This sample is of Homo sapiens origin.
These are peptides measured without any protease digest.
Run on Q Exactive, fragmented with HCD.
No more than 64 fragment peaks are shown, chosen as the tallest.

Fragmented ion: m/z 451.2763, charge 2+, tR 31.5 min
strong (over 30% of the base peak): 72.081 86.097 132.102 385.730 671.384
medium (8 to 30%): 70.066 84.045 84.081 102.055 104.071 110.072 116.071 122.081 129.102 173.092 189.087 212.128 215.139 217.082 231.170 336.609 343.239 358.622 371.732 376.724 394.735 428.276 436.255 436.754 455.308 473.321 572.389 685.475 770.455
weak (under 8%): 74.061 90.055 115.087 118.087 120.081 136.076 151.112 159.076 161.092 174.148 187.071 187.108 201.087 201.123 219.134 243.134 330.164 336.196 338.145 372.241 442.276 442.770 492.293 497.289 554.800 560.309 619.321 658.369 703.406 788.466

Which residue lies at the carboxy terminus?
Leucine or isoleucine [L/I].

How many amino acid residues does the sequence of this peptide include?
8 amino acid residues.

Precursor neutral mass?
900.538 Da; that is (m/z − 1.00728) times 2.

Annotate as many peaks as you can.
mz,ion
132.102,y1+
231.170,y2+
572.389,y5+
685.475,y6+
343.239,y6++
217.082,b2+
330.164,b3+
671.384,b6+
336.196,b6++
770.455,b7+
385.730,b7++
376.724,b7-H2O++
189.087,a2+
442.276,prec-H2O++
442.770,prec-NH3++
215.139,internal EI-CO
243.134,internal EI
455.308,internal IRGK
72.081,Imm-V
84.045,Imm-E-H2O
84.081,Imm-K-NH3
86.097,Imm-L/I
102.055,Imm-E

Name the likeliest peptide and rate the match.
SEIRGKVL, 90%

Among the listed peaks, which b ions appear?
b2, b3, b6 and b7.

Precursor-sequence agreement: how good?
The m/z calculates to 451.2769, so the error is -1.4 ppm.

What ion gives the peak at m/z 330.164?
m/z 330.164: b3+, the first 3 residues (SEI), charge 1+.